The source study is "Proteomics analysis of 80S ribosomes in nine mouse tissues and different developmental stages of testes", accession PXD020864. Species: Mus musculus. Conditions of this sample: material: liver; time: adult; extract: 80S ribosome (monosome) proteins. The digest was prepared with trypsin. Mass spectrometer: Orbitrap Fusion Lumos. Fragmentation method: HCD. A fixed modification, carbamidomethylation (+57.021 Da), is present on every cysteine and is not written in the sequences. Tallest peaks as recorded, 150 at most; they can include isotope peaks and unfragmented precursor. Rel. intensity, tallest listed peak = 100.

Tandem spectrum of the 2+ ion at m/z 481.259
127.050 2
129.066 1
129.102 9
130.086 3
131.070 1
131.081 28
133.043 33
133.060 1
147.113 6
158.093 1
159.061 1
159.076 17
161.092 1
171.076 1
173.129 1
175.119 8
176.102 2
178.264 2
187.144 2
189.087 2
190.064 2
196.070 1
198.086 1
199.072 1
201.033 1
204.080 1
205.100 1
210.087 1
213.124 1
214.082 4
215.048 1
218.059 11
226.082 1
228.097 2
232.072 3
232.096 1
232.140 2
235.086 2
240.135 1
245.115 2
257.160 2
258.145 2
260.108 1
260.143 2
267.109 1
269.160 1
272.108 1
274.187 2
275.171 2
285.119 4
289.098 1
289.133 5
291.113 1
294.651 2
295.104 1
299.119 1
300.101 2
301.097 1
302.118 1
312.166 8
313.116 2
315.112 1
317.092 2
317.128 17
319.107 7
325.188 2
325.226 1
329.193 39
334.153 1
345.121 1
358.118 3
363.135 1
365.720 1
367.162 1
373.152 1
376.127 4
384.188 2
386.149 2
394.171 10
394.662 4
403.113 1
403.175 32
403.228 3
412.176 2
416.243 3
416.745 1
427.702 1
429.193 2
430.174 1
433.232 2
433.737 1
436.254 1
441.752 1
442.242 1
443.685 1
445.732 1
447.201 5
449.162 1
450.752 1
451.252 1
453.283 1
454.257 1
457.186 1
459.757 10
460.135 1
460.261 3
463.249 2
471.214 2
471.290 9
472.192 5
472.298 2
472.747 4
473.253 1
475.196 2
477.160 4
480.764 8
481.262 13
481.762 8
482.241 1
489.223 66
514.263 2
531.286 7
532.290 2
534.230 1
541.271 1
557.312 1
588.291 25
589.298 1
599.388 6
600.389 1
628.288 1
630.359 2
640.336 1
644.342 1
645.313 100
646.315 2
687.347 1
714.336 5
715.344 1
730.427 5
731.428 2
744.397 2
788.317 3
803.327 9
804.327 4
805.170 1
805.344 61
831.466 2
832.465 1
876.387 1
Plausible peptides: {"[Carbamyl]-STMKPVQK": "long shot"}
Peak annotations:
ion	m/z
y1	147.113
y2	275.171
y4	471.290
y5	599.388
y6	730.427
y6++	365.720
y7	831.466
y7++	416.243
b2	232.096
b3	363.135
b5	588.291
b6	687.347
y1-H2O	129.102
y1-NH3	130.086
y2-H2O	257.160
y2-NH3	258.145
y4-H2O	453.283
y4-NH3	454.257
b2-H2O	214.082
b3-H2O	345.121
precursor-NH3++	472.747
precursor++	481.262
y7++ isotope	416.745
y4 isotope	472.298
precursor-NH3++ isotope	473.253
precursor++ isotope	481.762
b5 isotope	589.298
y5 isotope	600.389
y6 isotope	731.428
y7 isotope	832.465